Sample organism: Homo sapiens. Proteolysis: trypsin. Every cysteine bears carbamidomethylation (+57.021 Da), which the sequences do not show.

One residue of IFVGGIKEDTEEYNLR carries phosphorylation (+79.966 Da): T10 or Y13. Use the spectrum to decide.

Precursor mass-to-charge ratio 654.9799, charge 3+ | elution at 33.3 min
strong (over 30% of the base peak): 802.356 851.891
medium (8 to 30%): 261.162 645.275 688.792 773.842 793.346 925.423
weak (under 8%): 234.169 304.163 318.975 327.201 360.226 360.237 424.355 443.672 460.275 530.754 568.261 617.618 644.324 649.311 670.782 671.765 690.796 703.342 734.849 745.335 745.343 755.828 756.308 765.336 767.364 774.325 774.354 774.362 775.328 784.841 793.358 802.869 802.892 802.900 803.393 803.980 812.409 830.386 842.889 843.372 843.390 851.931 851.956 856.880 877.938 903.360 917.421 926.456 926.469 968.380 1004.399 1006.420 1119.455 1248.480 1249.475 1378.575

The observation of y4 at 645.275, y5 at 774.325 and y6 at 903.360 is consistent with Y13 and inconsistent with T10. The modified residue is Y13: IFVGGIKEDTEEY(+79.97)NLR.

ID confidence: 99%
Ion assignments:
261.16 b2
327.20 internal VGGI
360.23 b3
443.67 y6-NH3++
568.26 y14+++
645.28 y4
649.31 prec-NH3+++
688.79 y10++
745.34 y11++
756.31 y5-H2O
765.34 y12-NH3++
773.84 y12++
774.33 y5
793.35 y13-H2O++
802.36 y13++
842.89 y14-H2O++
843.37 y14-NH3++
843.39 y14-H2O++ M+1
851.89 y14++
903.36 y6
925.42 y15++
1004.40 y7
1119.46 y8
1248.48 y9
1249.48 y9 M+1